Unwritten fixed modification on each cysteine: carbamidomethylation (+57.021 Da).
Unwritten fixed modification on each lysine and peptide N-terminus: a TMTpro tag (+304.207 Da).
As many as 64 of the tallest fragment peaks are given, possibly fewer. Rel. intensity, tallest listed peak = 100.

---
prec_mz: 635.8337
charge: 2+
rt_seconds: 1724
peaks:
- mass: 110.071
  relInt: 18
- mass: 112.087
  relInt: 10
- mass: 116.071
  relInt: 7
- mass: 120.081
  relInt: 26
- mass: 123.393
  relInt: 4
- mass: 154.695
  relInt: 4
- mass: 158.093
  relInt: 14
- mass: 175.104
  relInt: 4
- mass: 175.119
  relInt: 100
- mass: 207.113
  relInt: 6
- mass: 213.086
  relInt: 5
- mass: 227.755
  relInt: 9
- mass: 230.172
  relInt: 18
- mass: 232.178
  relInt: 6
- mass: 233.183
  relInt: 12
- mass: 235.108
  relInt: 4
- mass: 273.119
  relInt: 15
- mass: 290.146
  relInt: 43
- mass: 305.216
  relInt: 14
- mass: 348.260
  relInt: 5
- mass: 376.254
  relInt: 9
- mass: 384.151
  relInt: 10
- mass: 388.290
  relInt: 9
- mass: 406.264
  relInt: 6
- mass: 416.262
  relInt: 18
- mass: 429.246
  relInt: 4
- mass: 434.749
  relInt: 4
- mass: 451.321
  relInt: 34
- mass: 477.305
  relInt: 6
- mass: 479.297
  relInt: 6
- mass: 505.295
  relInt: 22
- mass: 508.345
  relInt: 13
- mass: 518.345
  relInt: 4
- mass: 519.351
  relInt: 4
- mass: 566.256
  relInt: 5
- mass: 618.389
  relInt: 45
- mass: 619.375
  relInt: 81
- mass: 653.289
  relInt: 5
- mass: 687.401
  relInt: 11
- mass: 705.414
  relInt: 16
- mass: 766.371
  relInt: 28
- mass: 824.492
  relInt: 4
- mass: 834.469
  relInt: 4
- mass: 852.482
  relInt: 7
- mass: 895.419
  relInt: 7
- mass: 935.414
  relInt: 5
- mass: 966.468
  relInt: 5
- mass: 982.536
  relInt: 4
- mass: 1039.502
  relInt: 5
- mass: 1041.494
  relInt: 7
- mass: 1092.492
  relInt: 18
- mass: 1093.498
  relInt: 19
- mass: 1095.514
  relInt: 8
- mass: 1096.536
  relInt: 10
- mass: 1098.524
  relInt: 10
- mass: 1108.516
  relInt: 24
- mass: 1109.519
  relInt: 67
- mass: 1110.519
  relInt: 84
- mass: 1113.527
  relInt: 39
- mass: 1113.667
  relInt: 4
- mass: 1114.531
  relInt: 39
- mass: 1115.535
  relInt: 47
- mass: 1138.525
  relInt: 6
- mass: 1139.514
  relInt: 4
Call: AEISFEDR, 0.99
Theoretical neutral mass: 1269.6526 Da | Matched intensity: 37% | Bonds covered: 7 of 7 | Source protein: Filamin-A (FLNA, P21333) | Protein's organism: Homo sapiens | Measured neutral mass: 1269.653 Da
Peak annotations: 112.09: R-NH3 immonium | 120.08: F immonium | 158.09: y1-NH3 | 175.12: y1 | 273.12: y2-NH3 | 290.15: y2 | 305.22: whole tag | 348.26: a1 | 376.25: b1 | 477.31: a2 | 505.30: b2 | 566.26: y4 | 618.39: b3 | 653.29: y5 | 687.40: b4-H2O | 705.41: b4 | 766.37: y6 | 834.47: b5-H2O | 852.48: b5 | 895.42: y7 | 1096.54: b7

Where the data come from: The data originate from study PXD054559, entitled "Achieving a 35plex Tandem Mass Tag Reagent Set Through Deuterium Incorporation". Sample species: Homo sapiens. Recorded for this sample: material: cells. Peptides were produced with trypsin as the protease. The method of fragmentation was HCD.